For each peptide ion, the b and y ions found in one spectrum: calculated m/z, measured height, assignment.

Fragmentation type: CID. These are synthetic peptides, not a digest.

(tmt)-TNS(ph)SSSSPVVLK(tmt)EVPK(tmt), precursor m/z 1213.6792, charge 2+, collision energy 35
  (376.276,15) <y1>
  (445.261,3) <b2>
  (473.328,85) <y2>
  (572.397,19) <y3>
  (612.259,4) <b3>
  (699.291,8) <b4>
  (701.440,22) <y4>
  (733.989,7) <y9^2>
  (777.505,1) <y10^2>
  (786.323,4) <b5>
  (821.021,3) <y11^2>
  (863.463,7) <b12^2>
  (864.537,8) <y12^2>
  (873.355,1) <b6>
  (908.053,4) <y13^2>
  (927.984,9) <b13^2>
  (960.387,6) <b7>
  (977.519,19) <b14^2>
  (991.552,6) <y14^2>
  (1048.574,8) <y15^2>
  (1057.440,17) <b8>
  (1058.697,44) <y5>
  (1156.508,90) <b9>
  (1171.781,100) <y6>
  (1255.577,7) <b10>
  (1270.850,25) <y7>
  (1368.661,15) <b11>
  (1369.918,5) <y8>
  (1466.971,43) <y9>
  (1554.003,21) <y10>
  (1641.035,4) <y11>
  (1725.919,4) <b12>
  (1728.067,4) <y12>
  (1815.099,19) <y13>
  (1854.961,13) <b13>
  (1954.030,28) <b14>
  (1982.098,2) <y14>

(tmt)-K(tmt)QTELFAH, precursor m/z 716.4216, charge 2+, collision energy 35
  (227.114,2) <y2>
  (374.182,3) <y3>
  (473.292,10) <b4^2>
  (487.266,3) <y4>
  (529.834,17) <b5^2>
  (587.428,3) <b1>
  (603.368,55) <b6^2>
  (616.309,2) <y5>
  (638.887,100) <b7^2>
  (816.534,1) <b3>
  (945.577,8) <b4>
  (1058.661,7) <b5>
  (1205.729,10) <b6>
  (1276.767,23) <b7>

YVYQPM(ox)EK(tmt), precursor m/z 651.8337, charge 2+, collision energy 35
  (263.139,7) <b2>
  (375.207,27) <y4^2>
  (376.276,6) <y1>
  (426.202,7) <b3>
  (439.236,4) <y5^2>
  (505.318,3) <y2>
  (520.768,20) <y6^2>
  (554.261,18) <b4>
  (749.406,100) <y4>
  (877.465,6) <y5>
  (927.392,2) <b7>
  (1040.528,5) <y6>

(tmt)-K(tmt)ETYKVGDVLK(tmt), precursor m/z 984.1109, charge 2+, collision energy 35
  (376.276,84) <y1>
  (380.742,1) <y5^2>
  (430.276,3) <y6^2>
  (489.360,71) <y2>
  (575.855,1) <y8^2>
  (587.428,97) <b1>
  (588.428,82) <y3>
  (626.379,3) <y9^2>
  (690.400,79) <b8^2>
  (690.900,16) <y10^2>
  (716.471,4) <b2>
  (739.935,56) <b9^2>
  (796.477,21) <b10^2>
  (817.518,24) <b3>
  (1150.703,11) <y8>
  (1207.745,2) <b6>
  (1251.751,4) <y9>
  (1379.793,100) <b8>
  (1380.794,52) <y10>
  (1478.862,51) <b9>
  (1591.946,58) <b10>

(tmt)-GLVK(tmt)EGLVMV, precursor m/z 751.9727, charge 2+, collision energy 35
  (287.192,1) <b1>
  (400.276,3) <b2>
  (493.326,15) <b5^2>
  (499.344,3) <b3>
  (521.837,18) <b6^2>
  (578.379,65) <b7^2>
  (627.913,100) <b8^2>
  (693.433,34) <b9^2>
  (856.602,2) <b4>
  (985.645,1) <b5>
  (1004.601,4) <y7>
  (1103.670,3) <y8>
  (1155.750,2) <b7>
  (1254.819,2) <b8>

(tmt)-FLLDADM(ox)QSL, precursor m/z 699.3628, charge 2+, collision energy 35
  (219.134,17) <y2>
  (347.193,17) <y3>
  (377.239,17) <b1>
  (490.323,33) <b2>
  (494.228,17) <y4>
  (603.407,100) <b3>
  (609.255,33) <y5>
  (680.292,17) <y6>
  (718.434,42) <b4>
  (789.471,67) <b5>
  (795.319,58) <y7>
  (904.498,58) <b6>
  (908.403,17) <y8>
  (1021.487,17) <y9>
  (1051.533,67) <b7>
  (1179.592,58) <b8>

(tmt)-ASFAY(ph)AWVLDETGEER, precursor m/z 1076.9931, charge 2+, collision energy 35
  (301.207,4) <b1>
  (304.162,2) <y2>
  (388.239,14) <b2>
  (433.204,4) <y3>
  (490.226,11) <y4>
  (524.251,3) <y9^2>
  (535.308,14) <b3>
  (591.273,27) <y5>
  (606.345,22) <b4>
  (617.291,1) <y10^2>
  (720.316,100) <y6>
  (774.324,3) <y12^2>
  (809.843,2) <y13^2>
  (835.343,43) <y7>
  (849.375,34) <b5>
  (920.412,41) <b6>
  (926.893,3) <y15^2>
  (948.427,72) <y8>
  (1047.495,49) <y9>
  (1106.491,34) <b7>
  (1205.559,63) <b8>
  (1233.575,35) <y10>
  (1304.612,22) <y11>
  (1318.643,35) <b9>
  (1433.670,88) <b10>
  (1547.641,12) <y12>
  (1562.713,15) <b11>
  (1618.678,21) <y13>
  (1663.761,4) <b12>
  (1720.782,3) <b13>
  (1765.747,17) <y14>
  (1849.825,9) <b14>
  (1852.779,14) <y15>
  (1978.867,9) <b15>

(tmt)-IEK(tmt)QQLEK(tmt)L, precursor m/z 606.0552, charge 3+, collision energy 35
  (343.254,5) <b1>
  (415.281,5) <b3^2>
  (472.297,8) <b2>
  (479.310,8) <b4^2>
  (489.360,12) <y2>
  (543.340,18) <b5^2>
  (599.882,24) <b6^2>
  (618.402,10) <y3>
  (664.403,17) <b7^2>
  (672.934,20) <y7^2>
  (731.486,10) <y4>
  (737.456,25) <y8^2>
  (829.555,100) <b3>
  (843.032,2) <b8^2>
  (859.545,4) <y5>
  (957.613,1) <b4>
  (987.604,2) <y6>
  (1327.799,1) <b7>